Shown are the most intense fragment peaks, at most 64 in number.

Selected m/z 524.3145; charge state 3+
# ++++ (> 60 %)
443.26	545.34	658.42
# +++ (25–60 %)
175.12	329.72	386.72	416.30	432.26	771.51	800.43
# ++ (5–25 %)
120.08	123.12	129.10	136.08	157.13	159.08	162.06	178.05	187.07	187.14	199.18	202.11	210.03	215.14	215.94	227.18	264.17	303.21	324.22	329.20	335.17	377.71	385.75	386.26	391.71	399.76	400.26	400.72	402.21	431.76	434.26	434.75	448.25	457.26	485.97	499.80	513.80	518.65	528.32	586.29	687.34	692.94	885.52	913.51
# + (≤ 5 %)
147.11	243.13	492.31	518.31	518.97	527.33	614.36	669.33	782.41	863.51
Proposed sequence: DAKRDTLLLELKR
Confidence: 0.99
Monoisotopic mass: 1569.9202 Da
Mass error: +0.9 ppm
Bonds covered: 10 of 12
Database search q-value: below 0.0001
Neutral mass: 1569.922 Da
Peak identities: {"159.08": "a2", "175.12": "y1", "187.07": "b2", "187.14": "internal-TL-CO", "199.18": "internal-LL-CO", "215.14": "internal-TL", "227.18": "internal-LL", "243.13": "internal-LE", "264.17": "y4-H2O^2", "303.21": "y2", "329.72": "y5^2", "335.17": "b6-H2O^2", "386.26": "y6^2", "391.71": "b7-H2O^2", "400.72": "b7^2", "416.30": "y3", "448.25": "b8-H2O^2", "457.26": "b8^2", "485.97": "y12^3", "513.80": "b9^2", "518.31": "parent-H2O^3", "518.65": "parent-H2O^3+i", "527.33": "y4-H2O", "528.32": "y4-NH3", "545.34": "y4", "586.29": "b5", "658.42": "y5", "669.33": "b6-H2O", "687.34": "b6", "692.94": "y11^2", "771.51": "y6", "782.41": "b7-H2O", "800.43": "b7", "885.52": "a8", "913.51": "b8"}

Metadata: Cleaved with trypsin. MS/MS on Q Exactive HF-X, fragmentation by HCD.